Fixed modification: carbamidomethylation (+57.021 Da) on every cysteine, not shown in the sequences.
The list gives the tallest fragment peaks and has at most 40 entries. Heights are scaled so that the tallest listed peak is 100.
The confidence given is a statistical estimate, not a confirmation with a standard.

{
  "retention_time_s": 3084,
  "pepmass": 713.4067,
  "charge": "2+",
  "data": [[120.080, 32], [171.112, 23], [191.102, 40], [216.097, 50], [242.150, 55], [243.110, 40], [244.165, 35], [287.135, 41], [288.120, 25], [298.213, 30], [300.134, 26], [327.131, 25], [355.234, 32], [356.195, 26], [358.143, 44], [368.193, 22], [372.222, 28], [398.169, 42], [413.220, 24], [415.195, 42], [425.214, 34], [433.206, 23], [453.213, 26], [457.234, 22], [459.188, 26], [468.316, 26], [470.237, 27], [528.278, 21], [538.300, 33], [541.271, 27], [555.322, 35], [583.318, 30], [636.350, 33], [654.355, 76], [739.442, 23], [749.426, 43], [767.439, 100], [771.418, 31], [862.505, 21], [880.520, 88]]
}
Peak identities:
m/z 171.11: b2
m/z 191.10: y2
m/z 216.10: internal NT
m/z 242.15: internal IQ
m/z 243.11: internal QN
m/z 287.14: y3-H2O
m/z 288.12: y3-NH3
m/z 298.21: internal IAL
m/z 355.23: internal IIQ
m/z 356.20: internal IQN
m/z 415.20: y4-H2O
m/z 433.21: y4
m/z 453.21: b6-NH3
m/z 468.32: internal LIIQ
m/z 470.24: b6
m/z 528.28: y5-H2O
m/z 555.32: a7
m/z 583.32: b7
m/z 636.35: b8-H2O
m/z 654.36: b8
m/z 739.44: a9
m/z 749.43: b9-H2O
m/z 767.44: b9
m/z 862.51: b10-H2O
m/z 880.52: b10
Best candidate: IGGGQGIALIIQNTA (99%)
PTMs: none
Precursor error: +0.1 ppm
Intensity explained: 68%
Bond coverage: 8 of 14
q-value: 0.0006
Protein match: 3-ketoacyl-CoA thiolase, mitochondrial (Acaa2, Q8BWT1)
Residues: 383-397
Neutral mass: 1424.799 Da

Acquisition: Sample source (organism): Mus musculus. Digestion: trypsin. The instrument was Orbitrap Fusion Lumos, and the fragmentation method was HCD.